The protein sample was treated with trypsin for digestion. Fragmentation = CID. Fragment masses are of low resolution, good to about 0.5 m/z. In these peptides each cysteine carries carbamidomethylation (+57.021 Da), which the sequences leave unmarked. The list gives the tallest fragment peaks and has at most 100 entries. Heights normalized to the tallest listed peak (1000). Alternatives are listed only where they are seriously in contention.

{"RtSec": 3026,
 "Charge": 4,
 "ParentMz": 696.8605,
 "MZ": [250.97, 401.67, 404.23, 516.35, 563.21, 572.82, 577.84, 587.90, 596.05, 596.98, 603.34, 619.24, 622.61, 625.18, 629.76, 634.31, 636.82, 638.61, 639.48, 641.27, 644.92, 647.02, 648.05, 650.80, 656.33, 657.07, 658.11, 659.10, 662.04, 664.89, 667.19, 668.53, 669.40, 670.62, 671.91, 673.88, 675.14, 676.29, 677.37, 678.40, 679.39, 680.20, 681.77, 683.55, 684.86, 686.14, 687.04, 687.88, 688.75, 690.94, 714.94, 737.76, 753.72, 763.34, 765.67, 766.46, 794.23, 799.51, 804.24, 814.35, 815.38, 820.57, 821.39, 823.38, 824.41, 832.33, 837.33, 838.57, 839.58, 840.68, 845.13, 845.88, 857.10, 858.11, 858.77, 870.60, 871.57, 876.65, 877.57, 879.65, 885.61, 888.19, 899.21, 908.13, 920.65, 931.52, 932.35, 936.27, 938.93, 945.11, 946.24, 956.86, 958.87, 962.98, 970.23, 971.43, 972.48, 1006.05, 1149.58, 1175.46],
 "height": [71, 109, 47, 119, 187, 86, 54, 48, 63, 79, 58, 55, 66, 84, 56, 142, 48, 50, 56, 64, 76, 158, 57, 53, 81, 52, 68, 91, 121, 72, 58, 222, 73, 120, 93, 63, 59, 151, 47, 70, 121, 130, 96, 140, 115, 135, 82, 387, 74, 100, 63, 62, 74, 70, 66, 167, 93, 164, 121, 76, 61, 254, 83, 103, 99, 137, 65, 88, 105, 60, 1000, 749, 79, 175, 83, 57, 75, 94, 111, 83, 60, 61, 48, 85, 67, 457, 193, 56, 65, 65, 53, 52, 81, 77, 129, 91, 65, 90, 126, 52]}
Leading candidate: EAAGSASAAELVYHLAGALGTELQDLAR (0.55)
Fragment annotation: y22(2+) = 1149.58, y25(3+) = 838.57, b10 = 845.13, b14(2+) = 679.39, b20(2+) = 920.65